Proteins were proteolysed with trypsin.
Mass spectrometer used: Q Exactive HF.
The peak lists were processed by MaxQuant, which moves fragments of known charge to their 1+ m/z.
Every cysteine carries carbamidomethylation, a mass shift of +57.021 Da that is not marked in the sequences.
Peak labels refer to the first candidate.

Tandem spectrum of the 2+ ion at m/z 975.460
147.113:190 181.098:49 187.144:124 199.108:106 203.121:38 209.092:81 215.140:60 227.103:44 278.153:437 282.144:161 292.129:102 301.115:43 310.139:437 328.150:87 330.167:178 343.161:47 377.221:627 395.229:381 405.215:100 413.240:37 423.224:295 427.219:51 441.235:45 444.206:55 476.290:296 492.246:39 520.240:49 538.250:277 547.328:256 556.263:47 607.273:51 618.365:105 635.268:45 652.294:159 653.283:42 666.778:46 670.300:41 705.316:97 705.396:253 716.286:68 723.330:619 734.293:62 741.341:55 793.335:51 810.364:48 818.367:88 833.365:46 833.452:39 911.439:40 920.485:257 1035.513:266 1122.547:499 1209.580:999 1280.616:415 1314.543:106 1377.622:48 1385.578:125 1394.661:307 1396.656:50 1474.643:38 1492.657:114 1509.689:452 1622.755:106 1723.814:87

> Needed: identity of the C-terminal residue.
Lysine (K)

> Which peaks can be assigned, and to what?
147.113 y1 | 278.153 y2 | 377.221 y3 | 476.290 y4 | 547.328 y5 | 618.365 y6 | 705.396 y7 | 833.452 y8 | 920.485 y9 | 1035.513 y10 | 1122.547 y11 | 1209.580 y12 | 1280.616 y13 | 1394.661 y14 | 1509.689 y15 | 1622.755 y16 | 1723.814 y17 | 227.103 b2 | 328.150 b3 | 441.235 b4 | 556.263 b5 | 670.300 b6 | 741.341 b7 | 1377.622 y14-NH3 | 1492.657 y15-NH3 | 209.092 b2-H2O | 310.139 b3-H2O | 423.224 b4-H2O | 538.250 b5-H2O | 652.294 b6-H2O | 653.283 b6-NH3 | 723.330 b7-H2O | 810.364 b8-H2O | 1314.543 b13-H2O | 1385.578 b14-H2O | 199.108 a2 | 413.240 a4 | 187.144 int TL-CO | 215.140 int TL | 301.115 int DNA | 330.167 int TLD | 343.161 int LDN | 427.219 int PTLD | 444.206 int TLDN

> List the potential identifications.
EPTLDNASSDSQSAAVVMK
Confidence in the match: 99%

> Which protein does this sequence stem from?
ABC efflux transporter, ATP-binding protein (NVIE_028580, A0A060HVQ3), residues 6 to 24.

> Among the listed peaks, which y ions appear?
y1, y2, y3, y4, y5, y6, y7, y8, y9, y10, y11, y12, y13, y14, y15, y16 and y17.